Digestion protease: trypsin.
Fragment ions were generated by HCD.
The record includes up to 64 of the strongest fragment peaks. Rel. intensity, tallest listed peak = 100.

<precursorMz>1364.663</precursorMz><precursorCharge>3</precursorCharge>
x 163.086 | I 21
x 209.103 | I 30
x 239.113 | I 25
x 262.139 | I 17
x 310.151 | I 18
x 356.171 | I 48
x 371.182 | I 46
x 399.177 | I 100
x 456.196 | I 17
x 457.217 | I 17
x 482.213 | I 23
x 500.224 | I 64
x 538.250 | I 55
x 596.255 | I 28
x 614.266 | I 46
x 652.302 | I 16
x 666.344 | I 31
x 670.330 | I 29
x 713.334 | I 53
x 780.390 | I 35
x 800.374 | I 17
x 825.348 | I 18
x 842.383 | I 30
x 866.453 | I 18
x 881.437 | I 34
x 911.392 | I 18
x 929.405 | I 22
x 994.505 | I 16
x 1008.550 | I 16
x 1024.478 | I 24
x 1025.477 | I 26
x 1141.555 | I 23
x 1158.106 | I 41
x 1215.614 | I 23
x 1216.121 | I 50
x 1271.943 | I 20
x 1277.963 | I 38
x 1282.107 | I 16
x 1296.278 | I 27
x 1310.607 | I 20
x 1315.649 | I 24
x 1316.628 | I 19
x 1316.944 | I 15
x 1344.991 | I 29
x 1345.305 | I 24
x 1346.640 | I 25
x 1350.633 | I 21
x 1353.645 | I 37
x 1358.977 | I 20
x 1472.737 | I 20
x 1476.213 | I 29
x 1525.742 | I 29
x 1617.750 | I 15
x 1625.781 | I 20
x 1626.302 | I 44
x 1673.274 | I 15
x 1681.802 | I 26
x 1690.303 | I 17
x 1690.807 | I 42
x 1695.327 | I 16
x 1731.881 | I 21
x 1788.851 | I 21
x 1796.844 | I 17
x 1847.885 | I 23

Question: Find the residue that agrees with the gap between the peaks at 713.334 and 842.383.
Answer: A gap of 129.049 fits glutamate (E), residue mass 129.043.

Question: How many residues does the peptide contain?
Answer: It contains 35 residues.

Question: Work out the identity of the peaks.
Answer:
b3	399.177
b4	500.224
y4	538.250
b6	713.334
y21^2 M+1	1216.121
b5	614.266
a3	371.182
y29^2 M+1	1690.807
y20^2	1158.106
y6	780.390
y7	881.437
y5	666.344
b7	842.383
internal AH	209.103
y26^2	1525.742
y25^2	1476.213
b5-H2O	596.255
y29-NH3^2	1681.802
b9-NH3	1025.477
internal HT	239.113
b9-H2O	1024.478
y11	1315.649
b10	1141.555
b4-H2O	482.213
y21^2	1215.614
b8	929.405
a1	163.086
y28^2	1625.781
p-NH3^3	1358.977
internal AHT	310.151
b7-NH3	825.348
y14^2	866.453
b8-H2O	911.392
y2	262.139
y29^2	1690.303
b8-H2O^2	456.196
y8	994.505

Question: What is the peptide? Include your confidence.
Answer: (+43.01)-FAHTNVESLVNEYDDNGEGIILFRPSHLTNKFEDK
Match probability: 99%
Competing matches: none in contention

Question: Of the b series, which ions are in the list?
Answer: b3, b4, b5, b6, b7, b8 and b10.